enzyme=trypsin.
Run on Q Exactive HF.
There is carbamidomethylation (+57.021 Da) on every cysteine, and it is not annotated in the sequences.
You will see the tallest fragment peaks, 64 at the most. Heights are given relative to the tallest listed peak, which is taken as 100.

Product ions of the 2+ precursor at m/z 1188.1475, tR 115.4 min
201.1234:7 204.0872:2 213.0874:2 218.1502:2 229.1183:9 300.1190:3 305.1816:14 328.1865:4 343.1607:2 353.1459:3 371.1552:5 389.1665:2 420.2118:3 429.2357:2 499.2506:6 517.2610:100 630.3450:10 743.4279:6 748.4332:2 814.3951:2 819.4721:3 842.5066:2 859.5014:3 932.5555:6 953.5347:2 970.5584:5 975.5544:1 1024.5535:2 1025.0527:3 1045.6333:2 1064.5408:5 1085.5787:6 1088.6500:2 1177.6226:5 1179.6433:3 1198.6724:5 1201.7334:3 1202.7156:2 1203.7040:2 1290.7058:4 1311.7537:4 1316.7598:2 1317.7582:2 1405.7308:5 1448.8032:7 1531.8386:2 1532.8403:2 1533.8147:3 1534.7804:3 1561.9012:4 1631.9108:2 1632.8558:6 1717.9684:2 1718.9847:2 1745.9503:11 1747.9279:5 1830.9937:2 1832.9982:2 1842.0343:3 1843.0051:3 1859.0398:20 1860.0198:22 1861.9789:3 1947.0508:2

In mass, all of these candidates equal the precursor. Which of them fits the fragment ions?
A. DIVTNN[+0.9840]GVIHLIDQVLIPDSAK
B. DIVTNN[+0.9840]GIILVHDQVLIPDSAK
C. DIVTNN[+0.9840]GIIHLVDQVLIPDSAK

(A)
Looking at matched b and y ions, we get 30 for A, 23 for B and 23 for C.

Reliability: 95%
Explained peaks: 201.1234 -> a2, 213.0874 -> internal PD, 218.1502 -> y2, 229.1183 -> b2, 300.1190 -> internal PDS, 305.1816 -> y3, 328.1865 -> b3, 343.1607 -> internal DQV, 371.1552 -> internal PDSA, 420.2118 -> y4, 429.2357 -> b4, 499.2506 -> y5-H2O, 517.2610 -> y5, 630.3450 -> y6, 743.4279 -> y7, 814.3951 -> b8, 842.5066 -> y8, 859.5014 -> y16(2+), 953.5347 -> y9-NH3, 970.5584 -> y9, 1024.5535 -> y19(2+), 1025.0527 -> y19(2+) 13C, 1064.5408 -> b10, 1085.5787 -> y10, 1177.6226 -> b11, 1179.6433 -> precursor-NH3(2+), 1198.6724 -> y11, 1290.7058 -> b12, 1311.7537 -> y12, 1405.7308 -> b13, 1448.8032 -> y13, 1533.8147 -> b14, 1561.9012 -> y14, 1632.8558 -> b15, 1717.9684 -> y16, 1718.9847 -> y16 13C, 1745.9503 -> b16, 1832.9982 -> y17, 1859.0398 -> b17, 1947.0508 -> y18